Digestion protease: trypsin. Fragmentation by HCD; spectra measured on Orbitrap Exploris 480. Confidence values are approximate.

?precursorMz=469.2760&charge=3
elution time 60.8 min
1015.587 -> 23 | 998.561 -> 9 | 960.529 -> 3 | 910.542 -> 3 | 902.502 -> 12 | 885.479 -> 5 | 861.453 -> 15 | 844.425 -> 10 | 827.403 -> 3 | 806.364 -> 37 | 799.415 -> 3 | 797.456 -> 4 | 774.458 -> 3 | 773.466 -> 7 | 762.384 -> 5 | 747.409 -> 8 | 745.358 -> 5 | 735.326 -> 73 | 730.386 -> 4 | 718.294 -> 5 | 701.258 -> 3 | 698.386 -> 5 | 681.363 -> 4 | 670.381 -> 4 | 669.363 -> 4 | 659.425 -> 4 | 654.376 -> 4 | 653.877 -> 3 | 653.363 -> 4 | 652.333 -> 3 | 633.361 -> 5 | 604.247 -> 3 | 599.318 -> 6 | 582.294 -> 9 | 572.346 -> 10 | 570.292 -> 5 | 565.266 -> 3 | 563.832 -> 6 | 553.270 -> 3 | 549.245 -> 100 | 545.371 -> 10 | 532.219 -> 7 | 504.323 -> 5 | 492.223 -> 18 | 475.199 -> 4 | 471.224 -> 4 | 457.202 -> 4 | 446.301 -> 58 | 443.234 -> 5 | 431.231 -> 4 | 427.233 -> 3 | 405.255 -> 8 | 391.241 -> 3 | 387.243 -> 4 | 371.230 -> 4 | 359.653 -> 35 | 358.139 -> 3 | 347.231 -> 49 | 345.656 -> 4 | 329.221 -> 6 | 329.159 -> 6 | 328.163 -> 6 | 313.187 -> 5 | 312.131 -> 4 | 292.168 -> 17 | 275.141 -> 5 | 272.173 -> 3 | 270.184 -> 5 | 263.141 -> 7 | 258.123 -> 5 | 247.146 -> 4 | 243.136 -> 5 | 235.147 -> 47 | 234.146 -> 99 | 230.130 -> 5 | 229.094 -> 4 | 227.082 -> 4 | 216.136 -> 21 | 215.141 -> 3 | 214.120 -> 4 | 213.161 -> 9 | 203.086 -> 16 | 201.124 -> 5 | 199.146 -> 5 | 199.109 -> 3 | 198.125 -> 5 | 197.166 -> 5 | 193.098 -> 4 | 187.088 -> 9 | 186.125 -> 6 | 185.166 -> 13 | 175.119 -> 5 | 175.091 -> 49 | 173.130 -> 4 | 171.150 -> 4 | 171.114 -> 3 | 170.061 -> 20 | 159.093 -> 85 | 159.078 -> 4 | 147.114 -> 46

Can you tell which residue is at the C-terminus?
Lysine (K)

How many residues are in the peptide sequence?
12 residues in total.

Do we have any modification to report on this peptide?
No modification to report.

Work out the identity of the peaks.
147.114 -> y1 +K | 234.146 -> y2 +S | 347.231 -> y3 +L | 446.301 -> y4 +V | 545.371 -> y5 +V | 773.466 -> y7 +NN | 902.502 -> y8 +E | 1015.587 -> y9 +L | 572.346 -> y10++ +K | 653.877 -> y11++ +Y | 263.141 -> b2 +VY | 391.241 -> b3 +K | 504.323 -> b4 +L | 633.361 -> b5 +E | 747.409 -> b6 +N | 861.453 -> b7 +N | 431.231 -> b7++ | 960.529 -> b8 +V | 216.136 -> y2-H2O | 329.221 -> y3-H2O | 215.141 -> y4-NH3++ | 885.479 -> y8-NH3 | 998.561 -> y9-NH3 | 563.832 -> y10-NH3++ | 730.386 -> b6-NH3 | 844.425 -> b7-NH3 | 235.147 -> a2 | 328.163 -> int(NNV) | 358.139 -> int(ENN) | 371.230 -> int(KLE) | 405.255 -> int(YKL) | 427.233 -> int(NNVV) | 471.224 -> int(LENN) | 654.376 -> y11++ isotope

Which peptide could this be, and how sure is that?
VYKLENNVVLSK (secure)

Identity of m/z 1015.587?
m/z 1015.587 is labelled y9, which refers to the last 9 residues (LENNVVLSK), charge 1+.

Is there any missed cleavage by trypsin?
1 altogether: after K3.

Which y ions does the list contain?
y1, y2, y3, y4, y5, y7, y8, y9, y10 and y11.